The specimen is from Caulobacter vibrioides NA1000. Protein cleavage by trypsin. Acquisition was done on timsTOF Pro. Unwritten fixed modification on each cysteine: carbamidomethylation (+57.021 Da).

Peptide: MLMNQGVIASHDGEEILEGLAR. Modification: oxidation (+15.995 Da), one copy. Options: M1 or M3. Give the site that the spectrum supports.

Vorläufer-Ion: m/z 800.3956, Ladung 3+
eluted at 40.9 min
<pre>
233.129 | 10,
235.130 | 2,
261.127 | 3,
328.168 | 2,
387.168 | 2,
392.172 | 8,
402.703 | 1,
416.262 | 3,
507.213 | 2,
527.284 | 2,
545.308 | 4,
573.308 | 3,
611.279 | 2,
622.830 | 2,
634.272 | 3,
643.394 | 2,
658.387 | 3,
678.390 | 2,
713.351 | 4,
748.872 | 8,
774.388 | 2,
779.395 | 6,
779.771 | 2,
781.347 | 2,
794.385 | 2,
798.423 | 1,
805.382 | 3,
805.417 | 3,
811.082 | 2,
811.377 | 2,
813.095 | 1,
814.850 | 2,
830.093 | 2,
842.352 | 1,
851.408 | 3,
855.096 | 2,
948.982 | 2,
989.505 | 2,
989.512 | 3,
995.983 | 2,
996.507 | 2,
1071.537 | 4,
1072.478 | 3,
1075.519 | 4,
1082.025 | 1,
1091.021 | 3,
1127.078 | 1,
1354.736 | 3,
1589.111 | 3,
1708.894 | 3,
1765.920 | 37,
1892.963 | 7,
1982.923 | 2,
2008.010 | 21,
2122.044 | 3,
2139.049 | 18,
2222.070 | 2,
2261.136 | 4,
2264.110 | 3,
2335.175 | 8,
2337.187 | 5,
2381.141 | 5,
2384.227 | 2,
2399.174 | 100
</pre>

The ion evidence from b2 at 261.127 and y20 at 2139.049 matches a modified M1 and not a modification on M3. The modification is assigned to M1: M(ox)LMNQGVIASHDGEEILEGLAR.

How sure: strong, 95%
Fragment assignments:
233.129,a2
261.127,b2
328.168,b3-CH4SO
392.172,b3
416.262,y4
527.284,y5-H2O
545.308,y5
634.272,b5
658.387,y6
713.351,y13++
748.872,y14++
794.385,parent-H2O+++
805.417,y15++
814.850,b15++
995.983,y19-NH3++
1708.894,y16
1765.920,y17
2008.010,y19
2122.044,y20-NH3
2139.049,y20
2399.174,parent